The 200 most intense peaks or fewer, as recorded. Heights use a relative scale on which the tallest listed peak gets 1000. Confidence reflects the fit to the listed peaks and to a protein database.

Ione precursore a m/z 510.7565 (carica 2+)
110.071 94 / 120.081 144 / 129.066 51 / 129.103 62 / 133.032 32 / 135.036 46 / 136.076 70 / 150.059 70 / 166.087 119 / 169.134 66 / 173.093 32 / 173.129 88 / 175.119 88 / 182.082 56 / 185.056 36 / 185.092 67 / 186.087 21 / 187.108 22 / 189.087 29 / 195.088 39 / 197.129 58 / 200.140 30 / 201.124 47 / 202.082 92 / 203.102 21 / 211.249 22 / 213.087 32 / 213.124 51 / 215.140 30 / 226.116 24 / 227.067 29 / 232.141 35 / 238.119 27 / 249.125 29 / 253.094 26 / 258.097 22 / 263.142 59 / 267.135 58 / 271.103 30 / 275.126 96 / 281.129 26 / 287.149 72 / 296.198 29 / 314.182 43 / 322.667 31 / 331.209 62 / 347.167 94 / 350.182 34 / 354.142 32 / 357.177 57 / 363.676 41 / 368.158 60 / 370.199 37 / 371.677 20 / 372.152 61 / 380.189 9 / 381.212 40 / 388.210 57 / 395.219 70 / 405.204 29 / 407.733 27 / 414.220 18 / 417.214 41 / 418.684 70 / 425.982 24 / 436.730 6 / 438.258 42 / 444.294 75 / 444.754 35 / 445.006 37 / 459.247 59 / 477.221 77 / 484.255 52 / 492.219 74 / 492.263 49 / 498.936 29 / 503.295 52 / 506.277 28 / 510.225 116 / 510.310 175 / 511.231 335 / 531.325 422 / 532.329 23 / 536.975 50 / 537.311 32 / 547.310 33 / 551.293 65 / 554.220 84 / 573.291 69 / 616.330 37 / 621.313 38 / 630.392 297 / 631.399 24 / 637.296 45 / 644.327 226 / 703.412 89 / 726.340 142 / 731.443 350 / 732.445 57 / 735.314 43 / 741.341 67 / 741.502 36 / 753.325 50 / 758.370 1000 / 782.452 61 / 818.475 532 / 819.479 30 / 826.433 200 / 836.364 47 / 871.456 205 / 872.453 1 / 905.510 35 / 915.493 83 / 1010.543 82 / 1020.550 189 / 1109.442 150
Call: HHIANANLM
Match confidence: high
Competing matches: none found
PTMs: none
Calculated monoisotopic mass: 1019.4971 Da
Error: +1.3 ppm
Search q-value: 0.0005
From protein: Deoxyhypusine synthase (DHPS, P49366)
Organism: Homo sapiens
Residues the ladder does not order: none
Fragment assignments: [(758.37, "b7"), (644.33, "b6"), (871.46, "b8"), (275.13, "b2"), (110.07, "immonium H"), (287.15, "b5²⁺"), (150.06, "y1"), (573.29, "b5"), (741.34, "b7-NH3"), (263.14, "y2"), (459.25, "b4"), (388.21, "b3"), (616.33, "a6"), (370.20, "b3-H2O"), (322.67, "b6²⁺"), (872.45, "b8+i")]
Likely also present: NSSTVSIVGR, charge 2, m/z 510.28; its peaks: y1 175.12, b2 202.08, y2 232.14, y3 331.21, y4 444.29, y5 531.33, y6 630.39, y7 731.44, y8 818.48, y9 905.51

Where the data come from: This sample is of Homo sapiens origin. Experimental condition: material: primary tumor tissue (colon); clinical group: colorectal adenocarcinoma; extract: HLA class I peptides (W6/32 immunoprecipitation). Enzyme: none (no digestion step). Measured on Orbitrap Ascend.